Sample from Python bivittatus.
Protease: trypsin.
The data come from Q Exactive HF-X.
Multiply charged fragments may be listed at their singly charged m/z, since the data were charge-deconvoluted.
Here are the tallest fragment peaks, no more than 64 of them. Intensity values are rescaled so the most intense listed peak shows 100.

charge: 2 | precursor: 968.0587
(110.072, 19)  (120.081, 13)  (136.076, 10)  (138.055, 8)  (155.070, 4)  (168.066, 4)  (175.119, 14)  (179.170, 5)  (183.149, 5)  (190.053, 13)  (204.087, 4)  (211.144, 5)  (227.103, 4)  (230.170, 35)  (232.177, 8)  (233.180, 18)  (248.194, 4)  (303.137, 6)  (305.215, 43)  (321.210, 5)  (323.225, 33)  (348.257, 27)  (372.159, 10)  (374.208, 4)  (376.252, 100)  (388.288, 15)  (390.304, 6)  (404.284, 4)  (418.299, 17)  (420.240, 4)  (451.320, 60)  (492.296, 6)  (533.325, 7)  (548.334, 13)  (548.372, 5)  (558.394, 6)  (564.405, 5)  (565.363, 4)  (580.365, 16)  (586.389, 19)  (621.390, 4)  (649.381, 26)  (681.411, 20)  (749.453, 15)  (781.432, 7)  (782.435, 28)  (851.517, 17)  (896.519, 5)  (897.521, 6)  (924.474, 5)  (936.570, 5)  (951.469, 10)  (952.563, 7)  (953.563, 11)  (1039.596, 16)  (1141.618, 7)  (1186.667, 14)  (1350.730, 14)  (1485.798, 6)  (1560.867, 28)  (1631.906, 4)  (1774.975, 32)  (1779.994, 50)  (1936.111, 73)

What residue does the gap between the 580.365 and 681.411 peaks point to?
The peaks are 101.046 apart, matching threonine (T) with residue mass 101.048.

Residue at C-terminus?
Lysine (K)

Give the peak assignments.
y(1) 451.32 | y(2) 580.37 | y(3) 681.41 | y(5) 851.52 | y(6) 952.56 | y(7) 1039.60 | y(8) 1186.67 | b(1) 376.25 | b(3) 586.39 | b(4) 749.45 | b(5) 896.52 | b(8) 1141.62 | a(1) 348.26 | a(3) 558.39 | int(PIY) 374.21 | imm. F 120.08 | imm. Y 136.08 | cleaved tag 305.22

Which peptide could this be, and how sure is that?
[TMTpro]-APIYFSTGLTEK[TMTpro] (high, 99%)

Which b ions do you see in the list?
b1, b3, b4, b5 and b8.